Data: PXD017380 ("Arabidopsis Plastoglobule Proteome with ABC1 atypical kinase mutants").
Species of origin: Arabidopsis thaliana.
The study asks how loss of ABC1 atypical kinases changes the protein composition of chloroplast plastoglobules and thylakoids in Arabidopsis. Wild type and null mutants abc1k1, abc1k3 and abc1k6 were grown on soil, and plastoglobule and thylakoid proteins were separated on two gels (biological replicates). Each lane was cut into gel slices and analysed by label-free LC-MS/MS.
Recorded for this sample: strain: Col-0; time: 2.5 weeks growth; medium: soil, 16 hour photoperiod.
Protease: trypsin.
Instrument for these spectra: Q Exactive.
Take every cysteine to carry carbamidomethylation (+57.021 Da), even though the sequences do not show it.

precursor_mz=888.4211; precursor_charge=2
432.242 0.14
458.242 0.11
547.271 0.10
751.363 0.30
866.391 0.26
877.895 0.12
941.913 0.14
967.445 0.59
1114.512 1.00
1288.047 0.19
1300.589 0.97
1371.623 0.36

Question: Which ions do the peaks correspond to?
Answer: 432.242 (y4), 547.271 (y5 +D), 751.363 (y7 +GF), 866.391 (y8 +D), 967.445 (y9 +T), 1114.512 (y10 +F), 1300.589 (y11 +W), 1371.623 (y12 +A), 458.242 (b5-H2O)

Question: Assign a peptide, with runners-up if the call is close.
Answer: GLSFAWFTDGFDDGLK
Match confidence: near certain, 99%
Also possible: none

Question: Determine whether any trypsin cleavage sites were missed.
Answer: None.

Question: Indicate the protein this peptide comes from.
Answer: UDP-glycosyltransferase 75C1 (UGT75C1, Q0WW21), residues 62 to 77 (not unique: other genes encoding it, 3).

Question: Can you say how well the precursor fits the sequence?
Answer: Calc. m/z 888.4174, error +4.2 ppm.